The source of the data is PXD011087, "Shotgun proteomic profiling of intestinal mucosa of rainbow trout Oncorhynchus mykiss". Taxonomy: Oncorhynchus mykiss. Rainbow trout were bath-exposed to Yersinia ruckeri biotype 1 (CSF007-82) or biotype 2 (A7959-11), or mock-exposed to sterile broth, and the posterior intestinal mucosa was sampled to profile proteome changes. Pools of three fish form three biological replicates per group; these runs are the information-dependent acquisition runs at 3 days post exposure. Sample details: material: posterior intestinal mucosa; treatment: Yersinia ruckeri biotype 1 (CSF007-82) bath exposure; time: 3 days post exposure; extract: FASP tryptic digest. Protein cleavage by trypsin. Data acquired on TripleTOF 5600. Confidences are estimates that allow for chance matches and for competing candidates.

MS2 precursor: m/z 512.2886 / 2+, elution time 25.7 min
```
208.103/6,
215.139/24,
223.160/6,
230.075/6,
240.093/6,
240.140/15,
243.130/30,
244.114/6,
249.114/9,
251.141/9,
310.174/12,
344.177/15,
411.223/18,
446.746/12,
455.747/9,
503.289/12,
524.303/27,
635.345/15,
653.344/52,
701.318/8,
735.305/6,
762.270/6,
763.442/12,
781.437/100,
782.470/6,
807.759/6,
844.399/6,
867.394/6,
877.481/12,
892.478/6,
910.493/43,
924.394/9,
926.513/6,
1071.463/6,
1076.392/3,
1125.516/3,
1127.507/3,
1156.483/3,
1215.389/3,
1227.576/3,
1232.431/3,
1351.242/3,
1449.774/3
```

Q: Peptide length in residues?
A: It has 8 residues.

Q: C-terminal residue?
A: K, that is, lysine.

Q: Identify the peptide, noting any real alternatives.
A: LEKELTYK
How sure: 0.99

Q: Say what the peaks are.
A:
781.437	y6
653.344	y5
910.493	y7
243.130	b2
524.303	y4
215.139	a2
411.223	y3
635.345	y5-18
344.177	ELT internal
446.746	y7-18(2+)
763.442	y6-18
310.174	y2
503.289	precursor-18(2+)
877.481	b7
455.747	y7(2+)
892.478	y7-18

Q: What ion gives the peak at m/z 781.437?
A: The peak at m/z 781.437 is the ion y6, which here means the last 6 residues (KELTYK), charge 1+.

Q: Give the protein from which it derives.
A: Leukocyte elastase inhibitor (LOC100136251, A0A8C7R931), residues 278 to 285 (not unique: other genes encoding it, 1).

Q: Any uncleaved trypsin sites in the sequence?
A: The chain stayed uncut after K3, which makes 1.